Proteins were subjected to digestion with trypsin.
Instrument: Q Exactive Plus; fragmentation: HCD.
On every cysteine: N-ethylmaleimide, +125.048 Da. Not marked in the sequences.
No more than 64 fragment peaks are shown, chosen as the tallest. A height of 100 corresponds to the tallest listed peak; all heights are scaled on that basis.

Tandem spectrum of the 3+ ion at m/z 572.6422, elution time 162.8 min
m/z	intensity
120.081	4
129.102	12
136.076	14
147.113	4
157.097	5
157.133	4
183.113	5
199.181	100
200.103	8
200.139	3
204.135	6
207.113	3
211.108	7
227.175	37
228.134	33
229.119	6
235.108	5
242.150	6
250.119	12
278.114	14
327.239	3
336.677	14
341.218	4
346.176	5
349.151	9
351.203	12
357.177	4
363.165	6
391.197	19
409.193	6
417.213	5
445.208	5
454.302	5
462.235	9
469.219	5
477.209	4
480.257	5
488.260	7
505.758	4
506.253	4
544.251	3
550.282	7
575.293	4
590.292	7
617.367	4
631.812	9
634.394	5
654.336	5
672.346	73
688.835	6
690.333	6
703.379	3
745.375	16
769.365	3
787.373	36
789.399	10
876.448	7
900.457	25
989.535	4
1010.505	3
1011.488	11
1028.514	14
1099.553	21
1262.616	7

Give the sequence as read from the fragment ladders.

The precursor sits at m/z 572.6422 with charge 3+, so the neutral mass is 1714.905 Da.

y-ion ladder, read starting at the C-terminus, from H2O plus a proton (19.018):
y1 147.113: +128.095 = K
y2 204.135: +57.022 = G
y3 351.203: +147.068 = F
y4 488.260: +137.057 = H
y5 575.293: +87.033 = S
y6 672.346: +97.053 = P
y7 787.373: +115.027 = D
y8 900.457: +113.084 = L/I
y9 1028.514: +128.057 = Q
y10 1099.553: +71.039 = A
y11 1262.616: +163.063 = Y
Whole peptide (MH+) minus the last y ion: 453.30 = an unassigned stretch

b ladder as read from the N-terminus, with a proton (1.007) as the base:
b2 227.175: +226.168 = tentatively L/I + L/I
b4 454.302: +227.127 = tentatively A + R, or L/I + N, or Q + V, order unknown
b5 617.367: +163.065 = Y

These steps get as far as <226.168><227.127>YAQLDPSHFGK, leaving the gaps open. L is written for L/I.

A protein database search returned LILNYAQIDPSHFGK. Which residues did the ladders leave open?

226.168: LI, 226.168 by calculation
227.127: LN, 227.127 by calculation
The whole peptide comes to 1714.904 Da, against 1714.905 measured.

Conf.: near certain, 99%
Labelled peaks:
199.18,a2+
672.35,y6+
227.18,b2+
787.37,y7+
228.13,int LN
900.46,y8+
1099.55,y10+
391.20,int LNY
745.38,y13++
136.08,imm. Y
1028.51,y9+
336.68,y6++
278.11,int NY
129.10,y1-H2O+
250.12,int NY-CO
351.20,y3+
1011.49,y9-NH3+
349.15,int NYA
462.24,int LNYA
631.81,y11++
200.10,int AQ
488.26,y4+
550.28,y10++
1262.62,y11+
363.17,int YAQ
688.84,y12++
229.12,int ID
204.14,y2+
242.15,int QI
235.11,int YA
469.22,int PSHF
454.30,b4+
654.34,y6-H2O+
506.25,y9-NH3++
147.11,y1+
617.37,b5+
477.21,int NYAQ
505.76,y9-H2O++
120.08,imm. F
575.29,y5+
357.18,int QID
341.22,int ILN
769.37,y7-H2O+
1010.51,y9-H2O+
207.11,int YA-CO
200.14,int LN-CO